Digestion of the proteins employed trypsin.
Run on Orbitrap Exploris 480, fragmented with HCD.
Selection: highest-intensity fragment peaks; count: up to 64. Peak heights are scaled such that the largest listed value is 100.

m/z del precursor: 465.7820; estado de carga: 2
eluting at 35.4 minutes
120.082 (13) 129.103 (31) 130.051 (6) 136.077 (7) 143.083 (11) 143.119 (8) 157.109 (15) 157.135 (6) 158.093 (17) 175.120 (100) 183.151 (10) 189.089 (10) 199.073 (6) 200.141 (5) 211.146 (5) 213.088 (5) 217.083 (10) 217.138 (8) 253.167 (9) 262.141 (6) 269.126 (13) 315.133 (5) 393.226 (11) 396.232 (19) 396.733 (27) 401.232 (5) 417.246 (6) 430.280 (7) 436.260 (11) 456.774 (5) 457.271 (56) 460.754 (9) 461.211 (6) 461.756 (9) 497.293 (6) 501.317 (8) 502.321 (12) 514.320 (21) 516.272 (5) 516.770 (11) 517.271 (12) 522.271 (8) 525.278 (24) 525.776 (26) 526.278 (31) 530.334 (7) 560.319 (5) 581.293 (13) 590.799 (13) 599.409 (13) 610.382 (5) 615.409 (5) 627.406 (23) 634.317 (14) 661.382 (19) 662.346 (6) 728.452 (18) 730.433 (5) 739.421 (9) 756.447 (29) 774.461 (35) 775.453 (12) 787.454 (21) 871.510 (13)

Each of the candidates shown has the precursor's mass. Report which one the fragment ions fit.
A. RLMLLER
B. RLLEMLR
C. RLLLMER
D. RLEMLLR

Choice A, RLMLLER. Counting the matched b and y ions gives 9 for A, 4 for B, 5 for C and 4 for D.

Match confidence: 99%
Peak annotations: 175.120 -> y1, 417.246 -> y3, 530.334 -> y4, 661.382 -> y5, 774.461 -> y6, 401.232 -> b3, 514.320 -> b4, 627.406 -> b5, 756.447 -> b6, 157.109 -> y1-H2O, 158.093 -> y1-NH3, 253.167 -> b2-NH3, 497.293 -> b4-NH3, 610.382 -> b5-NH3, 739.421 -> b6-NH3, 599.409 -> a5, 728.452 -> a6, 456.774 -> p-H2O++, 457.271 -> p-NH3++